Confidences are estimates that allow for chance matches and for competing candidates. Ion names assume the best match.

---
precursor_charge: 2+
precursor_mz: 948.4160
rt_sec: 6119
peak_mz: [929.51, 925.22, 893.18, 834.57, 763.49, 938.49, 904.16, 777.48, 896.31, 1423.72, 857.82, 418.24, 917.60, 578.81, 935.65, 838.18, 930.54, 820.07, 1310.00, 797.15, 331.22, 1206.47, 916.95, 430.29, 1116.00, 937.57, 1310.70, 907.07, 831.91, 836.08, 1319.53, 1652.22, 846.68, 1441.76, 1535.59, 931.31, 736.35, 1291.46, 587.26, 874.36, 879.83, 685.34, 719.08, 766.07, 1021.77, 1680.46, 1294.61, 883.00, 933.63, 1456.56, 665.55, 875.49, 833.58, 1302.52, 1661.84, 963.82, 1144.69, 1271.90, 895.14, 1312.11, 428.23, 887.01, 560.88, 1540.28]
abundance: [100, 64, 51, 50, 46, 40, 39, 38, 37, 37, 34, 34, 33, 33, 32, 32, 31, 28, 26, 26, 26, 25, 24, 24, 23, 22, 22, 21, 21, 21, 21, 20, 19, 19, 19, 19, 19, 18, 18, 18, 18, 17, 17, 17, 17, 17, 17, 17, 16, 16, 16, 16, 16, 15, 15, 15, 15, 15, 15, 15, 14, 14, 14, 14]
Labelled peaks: [(331.22, "y3 +LAK"), (430.29, "y4 +V"), (763.49, "y7 +GEF"), (1021.77, "y9 +EE"), (1423.72, "y12 +NC[Carbamidomethyl]Q"), (587.26, "b5"), (1319.53, "b11"), (1302.52, "b11-NH3"), (1661.84, "b14-NH3")]
Assignment: NDGWNC[Carbamidomethyl]QEEGEFVLAK
Estimated confidence: 99%
Modified residues: carbamidomethylation on C6
Molecular formula: C81H118N22O29S
Theoretical neutral mass: 1894.8156 Da
Mass error: +1.0 ppm
Explained intensity: 14%
Cleavages seen: 7 of 15
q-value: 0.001
From protein: VWFD domain-containing protein (A0A516EZ61)
Organism: Amphora coffeiformis
Precursor neutral mass: 1894.817 Da
Order taken from the database: N1-W4, C6-Q7, G10-E11, L14-K16

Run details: In terms of species, the sample is from Amphora coffeiformis. The study identifies the proteins of the adhesive trails secreted by the gliding fouling diatom Amphora coffeaeformis. Adhesive material was analysed crude or as a gel-filtration-purified high-molecular-weight (HMW) component, either native or deglycosylated with anhydrous HF, by GeLC-MS/MS, with each gel lane cut into slices. Conditions of this sample: material: adhesive trail material. The peptides result from digestion with trypsin. The fragment scans are low resolution (about ±0.5 m/z).